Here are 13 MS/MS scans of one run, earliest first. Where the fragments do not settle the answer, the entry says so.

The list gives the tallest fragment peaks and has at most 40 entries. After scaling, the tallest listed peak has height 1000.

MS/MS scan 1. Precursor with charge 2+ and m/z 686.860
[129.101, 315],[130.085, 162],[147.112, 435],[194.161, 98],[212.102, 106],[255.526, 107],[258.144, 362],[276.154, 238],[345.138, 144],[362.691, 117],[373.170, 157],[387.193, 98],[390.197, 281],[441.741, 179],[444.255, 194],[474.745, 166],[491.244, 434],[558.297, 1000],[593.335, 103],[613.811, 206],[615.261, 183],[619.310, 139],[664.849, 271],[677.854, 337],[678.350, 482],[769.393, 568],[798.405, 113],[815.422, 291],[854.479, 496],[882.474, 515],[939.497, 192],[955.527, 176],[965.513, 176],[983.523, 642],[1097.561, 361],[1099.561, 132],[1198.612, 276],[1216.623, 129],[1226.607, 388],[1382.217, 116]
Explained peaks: 147.112 -> y(1); 276.154 -> y(2); 390.197 -> y(3); 491.244 -> y(4); 815.422 -> y(7); 444.255 -> b(4); 558.297 -> b(5); 769.393 -> b(7); 882.474 -> b(8); 441.741 -> b(8)^2; 983.523 -> b(9); 1097.561 -> b(10); 1226.607 -> b(11); 613.811 -> b(11)^2; 129.101 -> y(1)-18; 130.085 -> y(1)-17; 258.144 -> y(2)-18; 373.170 -> y(3)-17; 1198.612 -> y(11)-18; 965.513 -> b(9)-18; 854.479 -> a(8); 955.527 -> a(9); 677.854 -> prec-18^2; 678.350 -> prec-17^2; 212.102 -> internal-NP; 345.138 -> internal-TNE
ID: RSTVNPNLTNEK
Estimated probability: 0.99
Other candidates: -
Mods: none; Formula: C56H97N19O21; Cleavage: one end was not made by the enzyme

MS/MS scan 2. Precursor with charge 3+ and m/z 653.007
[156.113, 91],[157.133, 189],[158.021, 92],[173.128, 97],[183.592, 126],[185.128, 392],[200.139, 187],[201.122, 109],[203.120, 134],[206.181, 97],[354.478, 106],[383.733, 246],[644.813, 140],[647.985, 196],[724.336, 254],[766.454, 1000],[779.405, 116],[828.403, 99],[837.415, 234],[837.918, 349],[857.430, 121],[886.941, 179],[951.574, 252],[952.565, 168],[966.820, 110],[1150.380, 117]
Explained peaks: 766.454 -> y(7); 383.733 -> y(7)^2; 951.574 -> y(9); 837.415 -> y(15)^2; 886.941 -> y(16)^2; 185.128 -> b(2); 644.813 -> b(12)^2; 857.430 -> b(16)^2; 828.403 -> y(15)-18^2; 157.133 -> a(2); 173.128 -> internal-VT-28; 201.122 -> internal-VT; 837.918 -> y(15)^2 isotope
ID: LAVTNNYDN(deam)GKPPATRPK
Estimated probability: 0.75
Other candidates: LAVTN(deam)NYDNGKPPATRPK (prob. 0.05); LAVTNN(deam)YDNGKPPATRPK (prob. 0.05)

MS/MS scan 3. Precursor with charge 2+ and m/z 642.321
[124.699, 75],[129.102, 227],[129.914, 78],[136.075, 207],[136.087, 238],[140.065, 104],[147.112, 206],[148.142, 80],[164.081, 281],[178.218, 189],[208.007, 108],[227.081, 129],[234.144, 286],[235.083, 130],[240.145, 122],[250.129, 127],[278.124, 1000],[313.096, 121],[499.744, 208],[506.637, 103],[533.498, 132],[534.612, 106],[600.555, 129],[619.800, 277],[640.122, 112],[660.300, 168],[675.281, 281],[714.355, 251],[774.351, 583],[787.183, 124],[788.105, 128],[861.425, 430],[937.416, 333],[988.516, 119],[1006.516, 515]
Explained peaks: 147.112 -> y(1); 234.144 -> y(2); 1006.516 -> y(9); 164.081 -> b(1); 278.124 -> b(2); 675.281 -> b(6); 774.351 -> b(7); 937.416 -> b(8); 129.102 -> y(1)-18; 988.516 -> y(9)-18; 136.087 -> a(1); 250.129 -> a(2); 660.300 -> internal-PGENVY; 136.075 -> Y immonium
ID: (+26)-HNPGENVYISK
Estimated probability: 0.85
Other candidates: -
Mods: an acetaldehyde adduct on the N-terminus

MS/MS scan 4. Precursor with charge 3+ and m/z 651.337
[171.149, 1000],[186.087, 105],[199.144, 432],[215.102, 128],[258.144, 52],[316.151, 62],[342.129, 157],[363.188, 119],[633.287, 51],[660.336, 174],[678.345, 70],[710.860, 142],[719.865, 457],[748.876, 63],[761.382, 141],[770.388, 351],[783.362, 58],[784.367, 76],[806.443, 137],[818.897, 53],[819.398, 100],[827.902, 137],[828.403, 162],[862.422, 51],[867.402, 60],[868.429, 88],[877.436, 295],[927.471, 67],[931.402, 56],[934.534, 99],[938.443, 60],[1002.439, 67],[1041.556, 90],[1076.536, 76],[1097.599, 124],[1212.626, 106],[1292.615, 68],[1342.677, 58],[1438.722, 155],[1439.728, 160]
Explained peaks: 363.188 -> y(3); 678.345 -> y(5); 806.443 -> y(6); 934.534 -> y(7); 1097.599 -> y(8); 1212.626 -> y(9); 1438.722 -> y(11); 719.865 -> y(11)^2; 770.388 -> y(12)^2; 827.902 -> y(13)^2; 877.436 -> y(14)^2; 199.144 -> b(2); 258.144 -> y(2)-18; 660.336 -> y(5)-18; 710.860 -> y(11)-18^2; 761.382 -> y(12)-18^2; 818.897 -> y(13)-18^2; 868.429 -> y(14)-18^2; 171.149 -> a(2); 215.102 -> internal-VD; 316.151 -> internal-VDT; 342.129 -> internal-PED; 633.287 -> internal-PEDYK; 819.398 -> y(13)-18^2 isotope; 828.403 -> y(13)^2 isotope; 1439.728 -> y(11) isotope
ID: VVVDTPEDYKKW(ox)LSEK
Estimated probability: 0.75
Other candidates: -

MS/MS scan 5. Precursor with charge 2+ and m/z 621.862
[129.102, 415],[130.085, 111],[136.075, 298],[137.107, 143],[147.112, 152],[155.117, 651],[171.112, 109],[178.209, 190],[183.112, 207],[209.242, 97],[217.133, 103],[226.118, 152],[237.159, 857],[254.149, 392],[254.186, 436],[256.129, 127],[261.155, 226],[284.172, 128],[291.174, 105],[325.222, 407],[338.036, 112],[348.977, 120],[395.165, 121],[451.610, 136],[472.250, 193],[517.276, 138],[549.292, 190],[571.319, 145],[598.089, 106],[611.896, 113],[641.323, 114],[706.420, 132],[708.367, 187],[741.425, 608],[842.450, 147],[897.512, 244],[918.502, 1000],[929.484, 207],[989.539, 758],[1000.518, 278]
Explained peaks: 147.112 -> y(1); 261.155 -> y(2); 708.367 -> y(6); 918.502 -> y(8); 989.539 -> y(9); 254.186 -> b(2); 325.222 -> b(3); 706.420 -> b(7); 129.102 -> y(1)-18; 130.085 -> y(1)-17; 237.159 -> b(2)-17; 136.075 -> Y immonium
ID: (+26)-VKAPINGYINK
Estimated probability: 0.85
Other candidates: -
Mods: an acetaldehyde adduct on the N-terminus

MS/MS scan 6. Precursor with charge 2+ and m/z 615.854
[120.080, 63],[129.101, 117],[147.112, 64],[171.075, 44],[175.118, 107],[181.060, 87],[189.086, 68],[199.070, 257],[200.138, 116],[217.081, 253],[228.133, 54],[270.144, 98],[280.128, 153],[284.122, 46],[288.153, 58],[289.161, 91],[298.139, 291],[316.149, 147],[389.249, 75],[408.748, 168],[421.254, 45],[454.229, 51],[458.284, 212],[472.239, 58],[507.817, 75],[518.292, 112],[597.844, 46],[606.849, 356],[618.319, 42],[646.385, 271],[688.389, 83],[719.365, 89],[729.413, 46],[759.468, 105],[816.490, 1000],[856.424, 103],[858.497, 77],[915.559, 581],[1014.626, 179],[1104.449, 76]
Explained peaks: 175.118 -> y(1); 389.249 -> y(3); 518.292 -> y(4); 646.385 -> y(5); 759.468 -> y(6); 816.490 -> y(7); 408.748 -> y(7)^2; 915.559 -> y(8); 458.284 -> y(8)^2; 1014.626 -> y(9); 507.817 -> y(9)^2; 217.081 -> b(2); 316.149 -> b(3); 472.239 -> b(5); 199.070 -> b(2)-18; 298.139 -> b(3)-18; 454.229 -> b(5)-18; 189.086 -> a(2); 288.153 -> a(3); 606.849 -> prec-18^2
ID: (ac)-SSVVGIKETLR
Estimated probability: 0.80
Other candidates: -

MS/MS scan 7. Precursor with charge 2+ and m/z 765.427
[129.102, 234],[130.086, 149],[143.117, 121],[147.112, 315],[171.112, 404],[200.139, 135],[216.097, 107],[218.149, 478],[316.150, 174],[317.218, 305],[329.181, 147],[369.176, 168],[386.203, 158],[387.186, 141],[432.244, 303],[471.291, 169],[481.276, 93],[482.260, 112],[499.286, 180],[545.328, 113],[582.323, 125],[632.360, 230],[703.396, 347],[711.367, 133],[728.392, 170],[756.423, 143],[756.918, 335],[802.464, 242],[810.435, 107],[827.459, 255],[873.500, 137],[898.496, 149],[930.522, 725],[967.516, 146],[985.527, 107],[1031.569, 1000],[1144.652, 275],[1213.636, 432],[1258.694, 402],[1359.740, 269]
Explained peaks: 147.112 -> y(1); 218.149 -> y(2); 317.218 -> y(3); 432.244 -> y(4); 545.328 -> y(5); 632.360 -> y(6); 703.396 -> y(7); 802.464 -> y(8); 873.500 -> y(9); 930.522 -> y(10); 1031.569 -> y(11); 1144.652 -> y(12); 1258.694 -> y(13); 1359.740 -> y(14); 171.112 -> b(1); 386.203 -> b(3); 499.286 -> b(4); 728.392 -> b(7); 827.459 -> b(8); 898.496 -> b(9); 985.527 -> b(10); 1213.636 -> b(12); 129.102 -> y(1)-18; 130.086 -> y(1)-17; 200.139 -> y(2)-18; 369.176 -> b(3)-17; 481.276 -> b(4)-18; 482.260 -> b(4)-17; 582.323 -> b(5)-18; 711.367 -> b(7)-17; 810.435 -> b(8)-17; 967.516 -> b(10)-18; 143.117 -> a(1); 471.291 -> a(4); 756.423 -> prec-18^2; 756.918 -> prec-17^2; 216.097 -> internal-TN; 316.150 -> internal-SID; 329.181 -> internal-TNL; 387.186 -> internal-ASID
ID: (ac)-KTNLTGAVASIDVAK
Estimated probability: 0.90
Other candidates: -
Mods: acetylation on the N-terminus; Formula: C66H116N18O23

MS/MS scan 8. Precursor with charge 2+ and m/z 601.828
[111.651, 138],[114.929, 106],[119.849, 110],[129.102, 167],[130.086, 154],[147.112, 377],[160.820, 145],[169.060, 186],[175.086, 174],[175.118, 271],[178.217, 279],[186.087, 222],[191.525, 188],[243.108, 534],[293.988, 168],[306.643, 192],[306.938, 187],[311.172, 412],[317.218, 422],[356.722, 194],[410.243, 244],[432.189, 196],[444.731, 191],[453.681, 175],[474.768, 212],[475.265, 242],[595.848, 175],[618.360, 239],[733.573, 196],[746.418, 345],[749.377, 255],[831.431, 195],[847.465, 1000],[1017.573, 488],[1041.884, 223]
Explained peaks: 147.112 -> y(1); 317.218 -> y(3); 618.360 -> y(5); 746.418 -> y(6); 847.465 -> y(7); 1017.573 -> y(9); 186.087 -> b(2); 243.108 -> b(3); 129.102 -> y(1)-18; 130.086 -> y(1)-17; 169.060 -> b(2)-17; 432.189 -> internal-TQW(ox)
ID: ANGLTQW(ox)VGIK
Estimated probability: 0.75
Other candidates: -

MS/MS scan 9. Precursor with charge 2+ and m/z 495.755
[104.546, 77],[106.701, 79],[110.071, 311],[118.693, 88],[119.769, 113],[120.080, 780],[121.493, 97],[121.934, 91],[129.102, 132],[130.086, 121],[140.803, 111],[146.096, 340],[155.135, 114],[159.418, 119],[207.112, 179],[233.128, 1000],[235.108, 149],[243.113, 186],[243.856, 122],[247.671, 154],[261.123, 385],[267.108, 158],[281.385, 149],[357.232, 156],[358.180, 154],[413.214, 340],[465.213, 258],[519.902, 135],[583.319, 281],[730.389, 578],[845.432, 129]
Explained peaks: 413.214 -> y(3); 583.319 -> y(5); 730.389 -> y(6); 261.123 -> b(2); 465.213 -> b(4); 358.180 -> b(6)^2; 129.102 -> y(1)-18; 130.086 -> y(1)-17; 243.113 -> b(2)-18; 146.096 -> a(1); 233.128 -> a(2); 207.112 -> internal-SF-28; 235.108 -> internal-SF; 267.108 -> internal-HE; 110.071 -> H immonium; 120.080 -> F immonium
ID: (+26)-FSFGLHEK
Estimated probability: 0.80
Other candidates: -

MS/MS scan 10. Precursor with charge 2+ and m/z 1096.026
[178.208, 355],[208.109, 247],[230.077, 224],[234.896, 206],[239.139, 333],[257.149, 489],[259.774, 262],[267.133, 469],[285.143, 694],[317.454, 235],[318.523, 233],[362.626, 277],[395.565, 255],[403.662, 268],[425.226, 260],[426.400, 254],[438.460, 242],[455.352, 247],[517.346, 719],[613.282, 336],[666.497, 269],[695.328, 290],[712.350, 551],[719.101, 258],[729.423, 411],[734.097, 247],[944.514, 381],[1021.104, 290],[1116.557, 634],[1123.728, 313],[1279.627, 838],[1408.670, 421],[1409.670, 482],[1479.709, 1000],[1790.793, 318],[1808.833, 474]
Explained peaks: 517.346 -> y(4); 729.423 -> y(6); 944.514 -> y(8); 1116.557 -> y(10); 1279.627 -> y(11); 1408.670 -> y(12); 1479.709 -> y(13); 285.143 -> b(2); 613.282 -> b(5); 712.350 -> b(6); 267.133 -> b(2)-18; 695.328 -> b(6)-17; 257.149 -> a(2); 230.077 -> internal-DN; 1409.670 -> y(12) isotope
ID: (ac)-ELVDNVAEYGDTNPDTRLK
Estimated probability: 0.45
Other candidates: -

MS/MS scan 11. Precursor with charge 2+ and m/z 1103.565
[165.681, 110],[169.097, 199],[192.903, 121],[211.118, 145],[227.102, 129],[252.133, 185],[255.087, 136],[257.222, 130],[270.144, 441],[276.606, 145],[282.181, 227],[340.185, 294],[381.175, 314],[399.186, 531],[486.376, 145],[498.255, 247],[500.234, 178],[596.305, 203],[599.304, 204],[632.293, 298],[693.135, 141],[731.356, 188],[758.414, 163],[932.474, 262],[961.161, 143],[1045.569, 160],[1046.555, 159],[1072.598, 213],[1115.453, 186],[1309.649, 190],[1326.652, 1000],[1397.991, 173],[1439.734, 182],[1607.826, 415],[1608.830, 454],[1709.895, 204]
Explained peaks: 596.305 -> y(5); 1326.652 -> y(11); 1439.734 -> y(12); 1607.826 -> y(14); 270.144 -> b(2); 399.186 -> b(3); 498.255 -> b(4); 599.304 -> b(5); 252.133 -> b(2)-18; 381.175 -> b(3)-18; 169.097 -> internal-PA; 227.102 -> internal-PE; 282.181 -> internal-PAI; 340.185 -> internal-IPE; 632.293 -> internal-PEIYE; 731.356 -> internal-PEIYEV; 1608.830 -> y(14) isotope
ID: (+26)-DKEVTPAIPEIYEVNSTFK
Estimated probability: 0.35
Other candidates: -

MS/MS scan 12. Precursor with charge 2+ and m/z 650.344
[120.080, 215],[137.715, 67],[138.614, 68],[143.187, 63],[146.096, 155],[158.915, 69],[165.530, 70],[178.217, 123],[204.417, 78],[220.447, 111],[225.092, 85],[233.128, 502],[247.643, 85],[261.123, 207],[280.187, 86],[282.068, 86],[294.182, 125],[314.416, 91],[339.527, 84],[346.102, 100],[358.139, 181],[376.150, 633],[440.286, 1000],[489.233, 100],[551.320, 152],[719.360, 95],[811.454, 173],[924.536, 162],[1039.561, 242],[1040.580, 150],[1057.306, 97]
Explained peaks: 440.286 -> y(4); 811.454 -> y(7); 924.536 -> y(8); 1039.561 -> y(9); 261.123 -> b(2); 376.150 -> b(3); 489.233 -> b(4); 551.320 -> y(5)-18; 358.139 -> b(3)-18; 146.096 -> a(1); 233.128 -> a(2); 294.182 -> internal-PPV; 120.080 -> F immonium
ID: (+26)-FSDIELEPPVK
Estimated probability: 0.40
Other candidates: -

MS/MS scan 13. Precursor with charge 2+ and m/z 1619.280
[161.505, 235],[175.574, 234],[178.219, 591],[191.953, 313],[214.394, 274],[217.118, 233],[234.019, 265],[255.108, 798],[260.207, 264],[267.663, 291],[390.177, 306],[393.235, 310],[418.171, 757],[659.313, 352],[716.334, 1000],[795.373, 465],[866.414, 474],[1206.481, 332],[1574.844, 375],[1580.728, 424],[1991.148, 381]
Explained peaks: 795.373 -> y(6); 866.414 -> y(7); 1580.728 -> y(14); 255.108 -> b(2); 418.171 -> b(3); 659.313 -> b(5); 716.334 -> b(6); 390.177 -> a(3)
ID: (+26)-NNYLQGLASLTDLLDAENASLEAQNNYTR
Estimated probability: 0.40
Other candidates: -

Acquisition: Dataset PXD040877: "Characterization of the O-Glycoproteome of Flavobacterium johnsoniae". Source species: Flavobacterium johnsoniae UW101. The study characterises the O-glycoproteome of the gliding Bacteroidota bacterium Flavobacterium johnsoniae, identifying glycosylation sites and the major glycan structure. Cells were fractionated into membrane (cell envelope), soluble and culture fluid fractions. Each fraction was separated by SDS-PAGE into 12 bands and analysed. Conditions of this sample: strain: UW101; extract: SDS-PAGE gel bands, trypsin digest. The digest was prepared with trypsin. Mass spectrometer used: Orbitrap Fusion Lumos.